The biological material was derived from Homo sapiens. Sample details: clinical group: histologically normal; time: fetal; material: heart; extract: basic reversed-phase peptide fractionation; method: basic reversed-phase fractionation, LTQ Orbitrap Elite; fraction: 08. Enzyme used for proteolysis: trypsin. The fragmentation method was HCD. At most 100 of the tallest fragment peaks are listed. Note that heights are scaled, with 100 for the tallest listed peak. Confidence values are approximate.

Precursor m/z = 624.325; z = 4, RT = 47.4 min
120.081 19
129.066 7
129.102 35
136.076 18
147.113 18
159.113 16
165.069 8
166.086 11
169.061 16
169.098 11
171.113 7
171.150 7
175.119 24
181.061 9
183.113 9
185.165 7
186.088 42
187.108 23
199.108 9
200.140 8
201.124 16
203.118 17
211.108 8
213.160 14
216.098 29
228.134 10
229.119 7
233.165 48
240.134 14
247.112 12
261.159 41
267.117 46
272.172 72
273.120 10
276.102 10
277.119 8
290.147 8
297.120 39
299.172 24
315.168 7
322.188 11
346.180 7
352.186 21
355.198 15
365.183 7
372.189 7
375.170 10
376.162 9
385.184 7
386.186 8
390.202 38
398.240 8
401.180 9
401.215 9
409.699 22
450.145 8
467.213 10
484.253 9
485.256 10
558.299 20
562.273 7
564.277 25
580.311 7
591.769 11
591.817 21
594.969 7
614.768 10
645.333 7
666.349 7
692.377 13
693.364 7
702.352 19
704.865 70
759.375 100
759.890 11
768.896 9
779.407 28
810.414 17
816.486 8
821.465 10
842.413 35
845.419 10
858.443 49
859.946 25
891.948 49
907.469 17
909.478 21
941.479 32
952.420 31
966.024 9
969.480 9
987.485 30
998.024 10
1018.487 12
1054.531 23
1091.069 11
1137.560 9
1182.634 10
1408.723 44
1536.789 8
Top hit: VSQGQLVVM(ox)QPEKFQSKYEPR (0.99)
Chemical formula: C110H176N30O34S | Theoretical neutral mass: 2493.2686 Da | Matched intensity: 55% | Backbone bonds with an ion: 18 of 20 | Source protein: Protein disulfide-isomerase A4 (PDIA4, P13667) | Species: Homo sapiens
Peak annotations: 120.08 = immonium F, 136.08 = immonium Y, 159.11 = a2, 169.10 = b2-18, 175.12 = y1, 185.17 = int. LV-28, 186.09 = int. QG, 187.11 = b2, 213.16 = int. LV, 216.10 = int. SQ, 247.11 = int. VM(ox), 272.17 = y2, 273.12 = int. SQG, 276.10 = int. M(ox)Q, 299.17 = int. GQL, 315.17 = b3, 346.18 = int. VVM(ox), 352.19 = y8^3+, 355.20 = int. PEK, 372.19 = b4, 375.17 = int. VM(ox)Q, 390.20 = y6^2+, 398.24 = int. GQLV, 401.18 = int. SQGQ, 401.22 = y3, 564.28 = y4, 591.82 = y9^2+, 594.97 = y14^3+, 692.38 = y5, 704.87 = y11^2+, 759.89 = y12-18^2+, 768.90 = y12^2+, 779.41 = y6, 810.41 = y13-64^2+, 842.41 = y13^2+, 858.44 = b15^2+, 859.95 = y14-64^2+, 891.95 = y14^2+, 907.47 = y7, 909.48 = y15-64^2+, 941.48 = y15^2+, 966.02 = y16-64^2+, 998.02 = y16^2+, 1054.53 = y8, 1182.63 = y9, 1408.72 = y11, 1536.79 = y12